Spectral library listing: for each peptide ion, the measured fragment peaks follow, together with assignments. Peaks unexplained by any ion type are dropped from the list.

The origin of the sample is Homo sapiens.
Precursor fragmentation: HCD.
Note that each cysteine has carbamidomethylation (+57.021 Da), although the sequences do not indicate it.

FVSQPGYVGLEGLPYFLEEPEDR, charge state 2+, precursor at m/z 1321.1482
120.080 0.200 immonium F
136.075 0.146 immonium Y
175.118 0.172 y(1)
219.149 0.217 a(2)
247.143 0.306 b(2)
290.146 0.126 y(2)
318.144 0.155 int. PGY
417.212 0.183 int. PGYV
462.234 0.145 b(4)
516.239 0.714 y(4)
645.279 0.242 y(5)
774.324 0.200 y(6)
779.367 0.142 b(7)
878.437 0.166 b(8)
887.406 0.149 y(7)
1034.479 0.153 y(8)
1090.526 0.362 y(19)(2+)
1091.029 0.699 y(19)(2+) iso1
1177.582 0.121 b(11)
1294.590 0.902 y(10)
1295.593 1.000 y(10) iso1
1312.635 0.124 p-NH3(2+)
1347.688 0.198 b(13)
1348.684 0.221 b(13) iso1
1464.697 0.170 y(12)
1465.700 0.289 y(12) iso1
1763.827 0.180 y(15)
Certainty: secure, 99%

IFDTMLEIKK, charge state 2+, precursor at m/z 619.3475
120.081 0.596 immonium F
129.102 0.222 y(1)-H2O
130.086 0.074 y(1)-NH3
147.113 0.133 y(1)
233.164 0.803 a(2)
242.185 0.058 int. IK
261.159 0.260 b(2)
263.102 0.071 int. FD
275.207 0.146 y(2)
376.182 0.120 b(3)
388.293 0.144 y(3)
461.207 0.054 int. DTML
517.333 0.104 y(4)
562.805 0.184 y(9)(2+)
630.418 0.185 y(5)
761.459 0.144 y(6)
850.396 0.057 b(7)
862.506 0.299 y(7)
959.515 0.076 y(8)-H2O
977.530 1.000 y(8)
1124.601 0.421 y(9)
Certainty: secure, 99%